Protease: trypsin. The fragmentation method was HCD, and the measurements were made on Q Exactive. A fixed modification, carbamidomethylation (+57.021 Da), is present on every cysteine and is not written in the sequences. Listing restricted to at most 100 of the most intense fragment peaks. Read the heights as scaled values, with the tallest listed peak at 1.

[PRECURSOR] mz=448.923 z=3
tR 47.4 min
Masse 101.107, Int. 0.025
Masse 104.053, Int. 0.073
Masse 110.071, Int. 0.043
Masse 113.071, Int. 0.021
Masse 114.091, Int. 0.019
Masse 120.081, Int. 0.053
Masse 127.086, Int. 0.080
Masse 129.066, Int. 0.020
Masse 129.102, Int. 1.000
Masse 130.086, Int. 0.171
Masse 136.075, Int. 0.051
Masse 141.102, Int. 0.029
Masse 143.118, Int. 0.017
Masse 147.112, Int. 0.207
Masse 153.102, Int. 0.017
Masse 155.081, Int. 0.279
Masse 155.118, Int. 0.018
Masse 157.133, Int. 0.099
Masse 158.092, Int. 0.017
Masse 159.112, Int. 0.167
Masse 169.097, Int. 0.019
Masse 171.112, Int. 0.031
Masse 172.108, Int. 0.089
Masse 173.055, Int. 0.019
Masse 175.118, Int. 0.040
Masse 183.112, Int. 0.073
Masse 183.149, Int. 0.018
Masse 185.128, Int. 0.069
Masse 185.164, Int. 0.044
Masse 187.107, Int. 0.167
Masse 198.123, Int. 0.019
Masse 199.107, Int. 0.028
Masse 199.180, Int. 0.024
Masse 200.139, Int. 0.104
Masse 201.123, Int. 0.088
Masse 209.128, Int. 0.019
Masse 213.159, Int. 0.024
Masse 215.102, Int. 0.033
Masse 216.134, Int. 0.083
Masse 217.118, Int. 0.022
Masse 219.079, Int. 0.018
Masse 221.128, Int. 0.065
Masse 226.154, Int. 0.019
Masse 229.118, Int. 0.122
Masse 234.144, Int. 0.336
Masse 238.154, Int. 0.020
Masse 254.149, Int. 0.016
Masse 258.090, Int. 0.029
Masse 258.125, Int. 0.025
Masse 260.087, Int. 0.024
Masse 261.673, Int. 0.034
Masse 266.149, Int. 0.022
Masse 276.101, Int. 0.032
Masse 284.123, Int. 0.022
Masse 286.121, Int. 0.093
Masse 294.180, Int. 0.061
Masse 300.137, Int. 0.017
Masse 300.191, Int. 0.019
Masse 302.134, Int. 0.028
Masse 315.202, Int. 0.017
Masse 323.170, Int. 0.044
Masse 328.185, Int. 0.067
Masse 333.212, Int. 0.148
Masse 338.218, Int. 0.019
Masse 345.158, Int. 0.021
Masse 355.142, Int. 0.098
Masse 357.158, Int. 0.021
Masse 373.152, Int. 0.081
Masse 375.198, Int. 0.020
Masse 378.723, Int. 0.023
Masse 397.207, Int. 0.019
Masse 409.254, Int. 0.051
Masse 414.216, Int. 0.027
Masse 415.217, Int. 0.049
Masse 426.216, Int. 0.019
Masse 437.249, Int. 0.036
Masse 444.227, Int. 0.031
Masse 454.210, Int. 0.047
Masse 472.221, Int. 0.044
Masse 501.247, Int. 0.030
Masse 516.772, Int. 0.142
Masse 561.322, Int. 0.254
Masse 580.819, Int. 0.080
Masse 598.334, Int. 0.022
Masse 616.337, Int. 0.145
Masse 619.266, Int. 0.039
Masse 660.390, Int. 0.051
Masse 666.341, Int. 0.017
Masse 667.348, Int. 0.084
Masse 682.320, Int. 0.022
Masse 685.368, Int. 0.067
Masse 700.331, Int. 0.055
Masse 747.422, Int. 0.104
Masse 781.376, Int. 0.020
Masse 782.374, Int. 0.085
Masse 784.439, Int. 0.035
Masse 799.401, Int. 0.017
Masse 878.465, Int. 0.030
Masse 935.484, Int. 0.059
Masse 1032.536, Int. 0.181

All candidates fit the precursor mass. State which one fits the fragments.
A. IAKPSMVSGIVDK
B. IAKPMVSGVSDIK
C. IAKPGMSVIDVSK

C; IAKPGMSVIDVSK.

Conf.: confident, 99%
Ion assignments: {"147.112": "y1", "234.144": "y2", "333.212": "y3", "561.322": "y5", "660.390": "y6", "747.422": "y7", "878.465": "y8", "935.484": "y9", "1032.536": "y10", "516.772": "y10^2+", "580.819": "y11^2+", "616.337": "y12^2+", "185.128": "b2", "598.334": "b6", "685.368": "b7", "784.439": "b8", "129.102": "y1-18", "130.086": "y1-17", "216.134": "y2-18", "217.118": "y2-17", "315.202": "y3-18", "157.133": "a2", "258.090": "int. GMS-18", "276.101": "int. GMS", "284.123": "int. DVS-18", "286.121": "int. PGM", "300.191": "int. SVI", "302.134": "int. DVS", "328.185": "int. VID", "373.152": "int. PGMS", "414.216": "int. KPGM", "415.217": "int. SVID", "472.221": "int. PGMSV", "101.107": "K immonium", "104.053": "M immonium"}